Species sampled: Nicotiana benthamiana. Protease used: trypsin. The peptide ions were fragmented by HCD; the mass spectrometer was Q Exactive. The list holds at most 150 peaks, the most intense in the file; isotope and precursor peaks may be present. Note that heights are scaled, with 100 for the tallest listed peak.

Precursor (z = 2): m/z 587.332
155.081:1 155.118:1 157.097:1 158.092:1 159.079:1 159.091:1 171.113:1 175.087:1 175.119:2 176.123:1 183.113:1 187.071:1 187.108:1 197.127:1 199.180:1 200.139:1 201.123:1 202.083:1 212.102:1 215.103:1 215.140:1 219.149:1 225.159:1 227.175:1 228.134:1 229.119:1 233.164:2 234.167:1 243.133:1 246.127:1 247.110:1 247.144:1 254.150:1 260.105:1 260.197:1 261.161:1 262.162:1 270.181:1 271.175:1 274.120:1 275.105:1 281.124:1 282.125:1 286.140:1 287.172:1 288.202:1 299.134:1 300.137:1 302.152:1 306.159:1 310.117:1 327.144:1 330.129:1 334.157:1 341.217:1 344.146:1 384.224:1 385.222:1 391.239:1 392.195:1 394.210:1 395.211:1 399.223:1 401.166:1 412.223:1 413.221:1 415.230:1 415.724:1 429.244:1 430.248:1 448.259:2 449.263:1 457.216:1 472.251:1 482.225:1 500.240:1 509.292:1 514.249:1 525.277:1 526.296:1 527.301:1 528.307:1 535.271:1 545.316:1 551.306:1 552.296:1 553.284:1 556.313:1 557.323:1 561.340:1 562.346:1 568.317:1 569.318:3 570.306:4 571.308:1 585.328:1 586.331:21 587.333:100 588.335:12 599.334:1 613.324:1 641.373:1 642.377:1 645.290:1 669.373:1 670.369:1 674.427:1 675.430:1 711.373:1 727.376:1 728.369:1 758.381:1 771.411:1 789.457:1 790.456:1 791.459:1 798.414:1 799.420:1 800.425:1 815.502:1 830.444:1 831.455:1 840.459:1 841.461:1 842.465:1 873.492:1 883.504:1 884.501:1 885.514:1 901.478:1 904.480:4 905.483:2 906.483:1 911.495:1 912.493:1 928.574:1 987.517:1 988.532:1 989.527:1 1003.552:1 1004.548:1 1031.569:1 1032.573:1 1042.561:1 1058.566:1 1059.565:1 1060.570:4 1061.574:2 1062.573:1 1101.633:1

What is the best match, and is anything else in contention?
LGVDDLLGMLK [almost certain]

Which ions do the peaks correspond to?
171.11: b2, 260.20: y2, 270.18: b3, 302.15: int LGM, 330.13: int VDD, 344.15: int DDL, 391.24: y3, 399.22: int DLLG, 430.25: y4-H2O, 448.26: y4, 449.26: y4 13C, 482.23: b5-H2O, 500.24: b5, 561.34: y5, 562.35: y5 13C, 585.33: a6, 587.33: precursor++, 613.32: b6, 674.43: y6, 675.43: y6 13C, 789.46: y7, 790.46: y7 13C, 791.46: y7 13C2, 904.48: y8, 905.48: y8 13C, 906.48: y8 13C2, 1003.55: y9, 1004.55: y9 13C, 1042.56: y10-H2O, 1060.57: y10, 1061.57: y10 13C, 1062.57: y10 13C2

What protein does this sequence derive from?
Sister chromatid cohesion protein PDS5 homolog B isoform X1 (LOC104231552, A0A1U7WZM7, Nicotiana sylvestris), residues 821 to 831.